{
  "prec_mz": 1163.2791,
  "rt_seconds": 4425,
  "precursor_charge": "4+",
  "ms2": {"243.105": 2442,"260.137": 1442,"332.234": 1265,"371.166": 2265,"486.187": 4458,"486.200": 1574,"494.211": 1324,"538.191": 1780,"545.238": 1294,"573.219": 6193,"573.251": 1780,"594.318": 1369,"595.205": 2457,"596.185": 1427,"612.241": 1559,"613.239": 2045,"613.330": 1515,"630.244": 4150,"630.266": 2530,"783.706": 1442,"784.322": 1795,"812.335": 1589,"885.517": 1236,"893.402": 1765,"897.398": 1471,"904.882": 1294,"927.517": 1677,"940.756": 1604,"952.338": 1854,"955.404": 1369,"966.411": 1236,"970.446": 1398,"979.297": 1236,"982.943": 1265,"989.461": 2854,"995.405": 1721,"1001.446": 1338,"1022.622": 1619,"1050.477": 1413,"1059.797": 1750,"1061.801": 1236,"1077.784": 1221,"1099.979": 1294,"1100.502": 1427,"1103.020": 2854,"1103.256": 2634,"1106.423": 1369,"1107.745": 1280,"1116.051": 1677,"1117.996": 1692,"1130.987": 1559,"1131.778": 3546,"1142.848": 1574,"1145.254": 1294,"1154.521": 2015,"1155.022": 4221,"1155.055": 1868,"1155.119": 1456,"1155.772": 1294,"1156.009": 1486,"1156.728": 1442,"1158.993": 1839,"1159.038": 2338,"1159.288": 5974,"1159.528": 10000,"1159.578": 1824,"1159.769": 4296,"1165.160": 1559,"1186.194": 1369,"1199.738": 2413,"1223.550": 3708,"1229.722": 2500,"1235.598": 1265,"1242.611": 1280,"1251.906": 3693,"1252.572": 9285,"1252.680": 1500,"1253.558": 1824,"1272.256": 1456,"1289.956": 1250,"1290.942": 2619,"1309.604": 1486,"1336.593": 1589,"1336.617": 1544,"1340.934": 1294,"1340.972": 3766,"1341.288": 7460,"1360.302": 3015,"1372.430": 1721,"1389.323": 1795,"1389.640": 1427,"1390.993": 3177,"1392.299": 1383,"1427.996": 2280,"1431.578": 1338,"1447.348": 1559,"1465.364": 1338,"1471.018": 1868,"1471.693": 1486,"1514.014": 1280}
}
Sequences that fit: {"[Carbamidomethyl]-ANQDSGPGLSLEEFIAFEHPEEVDYMTEFVIQEALEEHDK": 0.40}
Identified fragments: b5 = 573.219; parent-NH3++++ 13C = 1159.288; b21-NH3++ = 1155.022; b6 = 630.244; y34+++ = 1340.972; y31+++ = 1251.906; b2 = 243.105; parent-NH3++++ = 1159.038; b3 = 371.166; b21-H2O++ = 1154.521; b8 = 784.322; b4 = 486.200; b6-H2O = 612.241; b9 = 897.398; b19++ = 1050.477; y8 = 970.446; y16-NH3++ = 982.943; b10-H2O = 966.411

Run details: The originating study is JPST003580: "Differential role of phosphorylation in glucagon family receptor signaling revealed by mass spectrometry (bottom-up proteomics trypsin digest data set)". Species: Homo sapiens. Experimental condition: strain: FreeStyle 293-F; material: cells; treatment: GIP (1-42); dose: 1 µM; time: 10 min. The sample was digested using trypsin.